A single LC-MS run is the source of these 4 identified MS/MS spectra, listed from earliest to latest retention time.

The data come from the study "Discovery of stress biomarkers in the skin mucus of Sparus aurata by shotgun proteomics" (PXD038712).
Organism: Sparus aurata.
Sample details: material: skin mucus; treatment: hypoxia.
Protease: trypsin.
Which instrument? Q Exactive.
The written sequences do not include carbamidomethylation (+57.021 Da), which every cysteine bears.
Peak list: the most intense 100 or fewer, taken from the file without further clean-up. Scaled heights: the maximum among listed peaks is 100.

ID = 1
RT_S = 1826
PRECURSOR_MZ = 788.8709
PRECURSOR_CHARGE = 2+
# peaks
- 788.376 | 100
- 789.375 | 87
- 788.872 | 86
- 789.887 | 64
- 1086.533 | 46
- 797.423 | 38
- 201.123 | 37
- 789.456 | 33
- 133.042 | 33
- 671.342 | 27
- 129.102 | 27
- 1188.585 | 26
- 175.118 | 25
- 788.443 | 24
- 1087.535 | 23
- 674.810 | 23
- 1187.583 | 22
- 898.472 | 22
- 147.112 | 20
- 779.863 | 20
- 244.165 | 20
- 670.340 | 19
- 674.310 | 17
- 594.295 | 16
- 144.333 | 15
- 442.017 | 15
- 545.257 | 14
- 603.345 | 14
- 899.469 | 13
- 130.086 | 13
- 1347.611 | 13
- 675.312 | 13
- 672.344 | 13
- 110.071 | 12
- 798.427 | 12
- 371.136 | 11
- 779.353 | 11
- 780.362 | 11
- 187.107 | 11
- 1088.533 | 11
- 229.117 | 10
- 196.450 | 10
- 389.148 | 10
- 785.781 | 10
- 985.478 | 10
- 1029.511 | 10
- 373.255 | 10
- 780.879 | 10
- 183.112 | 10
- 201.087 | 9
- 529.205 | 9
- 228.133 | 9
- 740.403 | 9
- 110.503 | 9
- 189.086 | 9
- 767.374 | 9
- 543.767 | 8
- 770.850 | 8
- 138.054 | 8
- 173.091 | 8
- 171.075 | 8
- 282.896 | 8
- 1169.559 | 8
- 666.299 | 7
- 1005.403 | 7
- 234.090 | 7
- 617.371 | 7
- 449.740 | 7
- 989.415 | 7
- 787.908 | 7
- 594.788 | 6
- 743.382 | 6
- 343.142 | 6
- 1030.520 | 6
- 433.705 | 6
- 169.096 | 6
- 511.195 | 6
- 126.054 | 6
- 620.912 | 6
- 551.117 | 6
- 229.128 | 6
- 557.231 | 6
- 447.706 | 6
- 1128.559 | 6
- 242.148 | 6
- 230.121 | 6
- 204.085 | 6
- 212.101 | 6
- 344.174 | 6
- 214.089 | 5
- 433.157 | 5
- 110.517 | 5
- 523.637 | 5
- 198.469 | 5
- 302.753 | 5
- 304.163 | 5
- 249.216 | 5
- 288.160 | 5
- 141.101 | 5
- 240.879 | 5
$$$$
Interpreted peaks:
y10	1086.533
y7	797.423
a2	201.123
immonium C(cam)	133.042
y11 13C	1188.585
y1	175.118
y10 13C	1087.535
y12 2+ 13C	674.810
y11	1187.583
y8	898.472
y12 2+	674.310
y11 2+	594.295
y5	603.345
y8 13C	899.469
y12	1347.611
y12 2+ 13C2	675.312
immonium H	110.071
y7 13C	798.427
b3-H2O	371.136
p-H2O 2+	779.353
y10 13C2	1088.533
b2	229.117
b3	389.148
y9	1029.511
y3	373.255
b5-H2O	529.205
y6	740.403
y10 2+	543.767
y11-H2O	1169.559
y8 2+	449.740
y9 13C	1030.520
Matches:
1. EVCTGMTGHTEVVR picked at isotope +1	99%
Theoretical neutral mass: 1574.7181 Da | Intensity explained: 35% | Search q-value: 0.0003 | Residues whose order the peaks leave open: E1-V2, T10-E11

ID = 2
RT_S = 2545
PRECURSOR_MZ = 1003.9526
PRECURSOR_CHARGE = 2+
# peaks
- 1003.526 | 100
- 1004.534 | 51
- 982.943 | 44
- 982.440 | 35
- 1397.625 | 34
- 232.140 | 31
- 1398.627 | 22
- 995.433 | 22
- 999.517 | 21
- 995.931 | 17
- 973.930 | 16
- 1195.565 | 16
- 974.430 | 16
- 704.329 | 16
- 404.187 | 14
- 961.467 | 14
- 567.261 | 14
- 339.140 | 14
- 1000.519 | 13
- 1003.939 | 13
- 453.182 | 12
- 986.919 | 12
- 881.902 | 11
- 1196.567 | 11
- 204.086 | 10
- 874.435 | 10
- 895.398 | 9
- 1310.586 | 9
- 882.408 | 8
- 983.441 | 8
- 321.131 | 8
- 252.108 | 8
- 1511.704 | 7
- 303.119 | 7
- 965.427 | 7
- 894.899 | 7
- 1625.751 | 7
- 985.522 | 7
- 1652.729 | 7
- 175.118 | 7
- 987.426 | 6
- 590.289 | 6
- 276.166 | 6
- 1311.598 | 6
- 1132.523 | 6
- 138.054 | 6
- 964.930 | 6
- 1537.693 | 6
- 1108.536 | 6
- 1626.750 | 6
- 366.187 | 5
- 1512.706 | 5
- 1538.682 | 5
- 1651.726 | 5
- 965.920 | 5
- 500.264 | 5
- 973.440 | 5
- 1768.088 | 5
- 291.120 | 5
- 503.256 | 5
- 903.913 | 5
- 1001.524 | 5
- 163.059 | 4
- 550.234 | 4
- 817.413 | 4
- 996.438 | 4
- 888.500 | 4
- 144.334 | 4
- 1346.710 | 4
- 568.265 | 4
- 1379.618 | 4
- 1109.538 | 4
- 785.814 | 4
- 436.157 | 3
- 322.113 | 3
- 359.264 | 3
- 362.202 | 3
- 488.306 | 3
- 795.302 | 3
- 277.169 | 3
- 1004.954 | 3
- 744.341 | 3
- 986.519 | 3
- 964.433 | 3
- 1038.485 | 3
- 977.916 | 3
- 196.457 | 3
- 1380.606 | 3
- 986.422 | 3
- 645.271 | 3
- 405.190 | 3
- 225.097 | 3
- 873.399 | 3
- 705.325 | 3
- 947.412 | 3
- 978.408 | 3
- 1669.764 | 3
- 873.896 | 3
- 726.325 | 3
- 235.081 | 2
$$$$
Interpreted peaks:
y14	1397.625
y2	232.140
y14 13C	1398.627
p-NH3 2+	995.433
p-NH3 2+ 13C	995.931
y12	1195.565
y7	704.329
y4	404.187
y10	961.467
b3	339.140
p 2+	1003.939
b4	453.182
y12 13C	1196.567
y9	874.435
y17-NH3 2+ 13C	895.398
y13	1310.586
b3-H2O	321.131
int. HN	252.108
y17-NH3 2+	894.899
y16-NH3 13C	1652.729
y1	175.118
y6	590.289
y13 13C	1311.598
y15-NH3	1537.693
y11	1108.536
y16-NH3	1651.726
y5	503.256
y8	817.413
p-NH3 2+ 13C2	996.438
y14-H2O	1379.618
y11 13C	1109.538
b4-NH3	436.157
b3-NH3	322.113
b7-NH3	795.302
y4 13C	405.190
int. SH	225.097
Matches:
1. NSHNR[+0.9840]SDSFSGINSVGDGR	90%
Theoretical neutral mass: 2005.8838 Da | Intensity explained: 39% | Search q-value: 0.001 | Residues whose order the peaks leave open: N1-H3, G16-D17

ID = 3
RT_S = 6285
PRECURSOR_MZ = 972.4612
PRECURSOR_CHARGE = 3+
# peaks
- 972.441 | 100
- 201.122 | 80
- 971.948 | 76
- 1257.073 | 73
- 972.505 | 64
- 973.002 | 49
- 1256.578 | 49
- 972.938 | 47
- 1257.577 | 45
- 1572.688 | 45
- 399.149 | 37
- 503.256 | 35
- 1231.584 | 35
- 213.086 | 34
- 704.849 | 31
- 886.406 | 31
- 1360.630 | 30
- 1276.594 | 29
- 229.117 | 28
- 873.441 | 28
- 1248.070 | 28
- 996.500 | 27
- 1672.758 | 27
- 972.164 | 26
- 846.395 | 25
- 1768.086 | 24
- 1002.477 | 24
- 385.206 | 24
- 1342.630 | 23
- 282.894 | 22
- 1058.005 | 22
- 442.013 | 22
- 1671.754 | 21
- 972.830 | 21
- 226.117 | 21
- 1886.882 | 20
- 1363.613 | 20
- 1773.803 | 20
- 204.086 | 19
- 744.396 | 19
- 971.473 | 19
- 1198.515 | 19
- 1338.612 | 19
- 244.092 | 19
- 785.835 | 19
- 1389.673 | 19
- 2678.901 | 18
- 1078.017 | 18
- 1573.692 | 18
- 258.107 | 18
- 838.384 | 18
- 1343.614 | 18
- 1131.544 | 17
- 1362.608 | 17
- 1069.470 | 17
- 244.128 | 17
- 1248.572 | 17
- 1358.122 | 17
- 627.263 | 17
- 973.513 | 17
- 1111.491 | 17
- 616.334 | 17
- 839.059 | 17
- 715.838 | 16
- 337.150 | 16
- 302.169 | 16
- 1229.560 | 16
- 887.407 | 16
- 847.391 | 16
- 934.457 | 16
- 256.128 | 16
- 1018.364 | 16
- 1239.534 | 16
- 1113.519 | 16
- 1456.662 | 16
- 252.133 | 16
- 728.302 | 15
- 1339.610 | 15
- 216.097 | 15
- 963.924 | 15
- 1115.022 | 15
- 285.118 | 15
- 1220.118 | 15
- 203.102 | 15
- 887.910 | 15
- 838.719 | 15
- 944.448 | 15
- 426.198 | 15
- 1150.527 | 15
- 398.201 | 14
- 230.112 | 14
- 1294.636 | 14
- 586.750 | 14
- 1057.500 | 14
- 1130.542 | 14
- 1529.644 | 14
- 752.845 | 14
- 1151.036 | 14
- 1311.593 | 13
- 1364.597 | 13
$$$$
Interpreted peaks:
b2	201.122
y24 2+ 13C	1257.073
y24 2+	1256.578
y24 2+ 13C2	1257.577
y15	1572.688
int. PDAD	399.149
y24-NH3 2+	1248.070
y16 13C	1672.758
b4-H2O	385.206
b21 2+	1058.005
y16	1671.754
y11	1198.515
y15 13C	1573.692
y24-NH3 2+ 13C	1248.572
int. PDADLD	627.263
y10	1111.491
b3	302.169
y21 2+	1115.022
y22 2+	1150.527
y20 2+	1057.500
y22 2+ 13C	1151.036
y12	1311.593
Matches:
1. TVTTPDADLDLTVSSSLSSHSCSSATFK picked at isotope +1	90%
Theoretical neutral mass: 2913.3550 Da | Intensity explained: 26% | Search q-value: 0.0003 | Residues whose order the peaks leave open: T1-V2, P5-D6, L9-T12, S19-S21, C22-K28

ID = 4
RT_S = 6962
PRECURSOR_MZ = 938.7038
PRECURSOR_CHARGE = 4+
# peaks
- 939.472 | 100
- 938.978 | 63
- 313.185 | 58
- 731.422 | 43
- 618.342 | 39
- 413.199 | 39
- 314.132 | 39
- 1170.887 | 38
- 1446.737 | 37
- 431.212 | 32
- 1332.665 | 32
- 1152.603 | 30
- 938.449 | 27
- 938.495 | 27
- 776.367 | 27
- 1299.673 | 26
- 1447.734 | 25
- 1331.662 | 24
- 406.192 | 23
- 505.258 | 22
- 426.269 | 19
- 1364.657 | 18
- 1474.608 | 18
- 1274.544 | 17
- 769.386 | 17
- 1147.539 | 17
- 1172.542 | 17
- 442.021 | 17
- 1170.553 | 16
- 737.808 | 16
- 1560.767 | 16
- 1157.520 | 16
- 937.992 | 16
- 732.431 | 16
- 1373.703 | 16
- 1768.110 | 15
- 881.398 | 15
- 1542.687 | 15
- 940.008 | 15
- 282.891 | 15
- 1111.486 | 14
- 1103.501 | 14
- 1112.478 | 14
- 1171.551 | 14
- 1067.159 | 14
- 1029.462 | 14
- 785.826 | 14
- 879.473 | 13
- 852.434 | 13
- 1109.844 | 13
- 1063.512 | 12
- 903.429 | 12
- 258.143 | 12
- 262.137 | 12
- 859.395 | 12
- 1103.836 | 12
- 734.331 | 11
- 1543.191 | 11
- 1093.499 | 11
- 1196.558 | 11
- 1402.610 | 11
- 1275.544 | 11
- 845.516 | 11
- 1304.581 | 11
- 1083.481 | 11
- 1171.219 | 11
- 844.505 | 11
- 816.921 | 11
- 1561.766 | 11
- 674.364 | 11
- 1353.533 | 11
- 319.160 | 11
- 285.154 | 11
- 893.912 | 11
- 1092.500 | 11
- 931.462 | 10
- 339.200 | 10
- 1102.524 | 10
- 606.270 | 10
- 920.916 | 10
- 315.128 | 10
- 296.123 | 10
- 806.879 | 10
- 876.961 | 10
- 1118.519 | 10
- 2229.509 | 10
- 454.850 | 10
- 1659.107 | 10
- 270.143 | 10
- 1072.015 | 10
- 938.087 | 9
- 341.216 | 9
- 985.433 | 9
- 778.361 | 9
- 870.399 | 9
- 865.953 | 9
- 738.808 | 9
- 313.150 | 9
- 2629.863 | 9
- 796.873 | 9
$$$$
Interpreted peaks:
b3	313.185
y7	731.422
y6	618.342
y31 3+ 13C	1170.887
y13 13C	1332.665
p 4+	938.449
y13	1331.662
y4	406.192
y5	505.258
b4	426.269
y31 3+	1170.553
y7 13C	732.431
y27 2+	1542.687
y31 3+ 13C3	1171.551
b8-NH3	852.434
b15 2+	903.429
y2	262.137
y27 2+ 13C	1543.191
y8 13C	845.516
y23-NH3 2+	1304.581
y31 3+ 13C2	1171.219
y8	844.505
y3	319.160
Matches:
1. LQALQISDEKEEEEYEKEEVGEDGEIILVSGDK picked at isotope +1	85%
2. LQALQ[+0.9840]ISDEKEEEEYEKEEVGEDGEIILVSGDK	5%
Either deamidation, or the instrument picked a heavier isotope.
Theoretical neutral mass: 3749.7895 Da | Intensity explained: 28% | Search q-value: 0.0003 | Residues whose order the peaks leave open: L1-Q2, Q5-I6, S7-Y15, E16-V20, G21-E25, D32-K33